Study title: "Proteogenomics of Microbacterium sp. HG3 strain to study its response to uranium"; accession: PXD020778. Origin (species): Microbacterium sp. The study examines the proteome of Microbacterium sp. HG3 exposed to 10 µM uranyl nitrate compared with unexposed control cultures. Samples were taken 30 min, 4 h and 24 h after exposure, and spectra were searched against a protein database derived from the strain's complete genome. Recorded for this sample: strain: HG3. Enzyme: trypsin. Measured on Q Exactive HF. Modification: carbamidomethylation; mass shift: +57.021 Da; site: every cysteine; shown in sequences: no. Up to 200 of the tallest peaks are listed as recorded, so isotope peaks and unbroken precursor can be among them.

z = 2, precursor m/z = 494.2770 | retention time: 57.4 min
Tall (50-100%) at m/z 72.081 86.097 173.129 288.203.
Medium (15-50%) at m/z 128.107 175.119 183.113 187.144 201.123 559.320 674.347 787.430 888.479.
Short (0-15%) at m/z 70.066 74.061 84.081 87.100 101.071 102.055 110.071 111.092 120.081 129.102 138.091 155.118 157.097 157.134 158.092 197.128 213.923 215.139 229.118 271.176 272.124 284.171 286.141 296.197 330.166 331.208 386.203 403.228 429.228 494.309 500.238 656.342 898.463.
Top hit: VTLDGVDLR
Confidence: 99%
Other possibilities: none found
Modifications: none
Matched intensity: 88%
Bond coverage: 7 of 8
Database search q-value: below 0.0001
Measured neutral mass: 986.539 Da
Order taken from the database: G5-V6
Marked peaks:
- 72.08: imm V
- 74.06: imm T
- 86.10: imm L/I
- 87.10: imm L/I M+1
- 129.10: int(GV-CO)
- 157.10: int(GV)
- 158.09: y1-NH3
- 173.13: a2
- 175.12: y1
- 183.11: b2-H2O
- 187.14: int(TL-CO)
- 197.13: int(TL-H2O)
- 201.12: b2
- 215.14: int(TL)
- 229.12: int(LD)
- 271.18: y2-NH3
- 272.12: int(DGV)
- 286.14: int(LDG)
- 288.20: y2
- 296.20: b3-H2O
- 330.17: int(TLD)
- 386.20: y3-NH3
- 403.23: y3
- 559.32: y5
- 656.34: y6-H2O
- 674.35: y6
- 787.43: y7
- 888.48: y8